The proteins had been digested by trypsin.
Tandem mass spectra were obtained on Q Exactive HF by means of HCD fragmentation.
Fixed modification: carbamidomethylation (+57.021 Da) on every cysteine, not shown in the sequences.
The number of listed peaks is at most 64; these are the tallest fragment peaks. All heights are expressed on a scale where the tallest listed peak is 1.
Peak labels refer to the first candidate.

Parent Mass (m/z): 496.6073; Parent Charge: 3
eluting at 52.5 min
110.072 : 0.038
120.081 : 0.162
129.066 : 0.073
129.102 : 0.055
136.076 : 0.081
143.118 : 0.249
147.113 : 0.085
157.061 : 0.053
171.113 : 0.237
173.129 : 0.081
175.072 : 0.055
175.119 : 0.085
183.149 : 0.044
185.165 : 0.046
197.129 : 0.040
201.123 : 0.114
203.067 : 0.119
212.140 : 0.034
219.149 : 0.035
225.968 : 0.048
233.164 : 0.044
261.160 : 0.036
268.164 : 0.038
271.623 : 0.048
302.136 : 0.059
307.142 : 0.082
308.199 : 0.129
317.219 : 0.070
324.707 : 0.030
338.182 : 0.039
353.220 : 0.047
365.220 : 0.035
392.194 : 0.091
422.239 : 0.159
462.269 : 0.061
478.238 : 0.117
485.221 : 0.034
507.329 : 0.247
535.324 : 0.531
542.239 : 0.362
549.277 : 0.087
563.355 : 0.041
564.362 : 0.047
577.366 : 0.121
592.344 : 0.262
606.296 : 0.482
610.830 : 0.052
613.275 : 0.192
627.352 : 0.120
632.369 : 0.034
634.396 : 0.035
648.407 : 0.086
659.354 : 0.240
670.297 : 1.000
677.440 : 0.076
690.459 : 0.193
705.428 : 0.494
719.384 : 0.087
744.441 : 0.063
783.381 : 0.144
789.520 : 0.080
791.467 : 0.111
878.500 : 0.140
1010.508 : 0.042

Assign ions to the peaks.
- y1, 175.119
- y2, 338.182
- y3, 485.221
- y4, 542.239
- y4^2, 271.623
- y5, 613.275
- y5^2, 307.142
- y6, 670.297
- y7, 783.381
- y7^2, 392.194
- y10, 1010.508
- y12^2, 610.830
- y13^2, 659.354
- b2, 171.113
- b3, 268.164
- b4, 365.220
- b6, 535.324
- b7, 592.344
- b8, 705.428
- y4-64, 478.238
- y5-64, 549.277
- y6-64, 606.296
- y7-64, 719.384
- y13-64^2, 627.352
- a2, 143.118
- a6, 507.329
- GA internal, 129.066
- PPI internal, 308.199
- PPIGG internal, 422.239
- Y immonium, 136.076

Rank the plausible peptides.
VAPPIGGILGAGM(+15.99)YR
Match confidence: 99%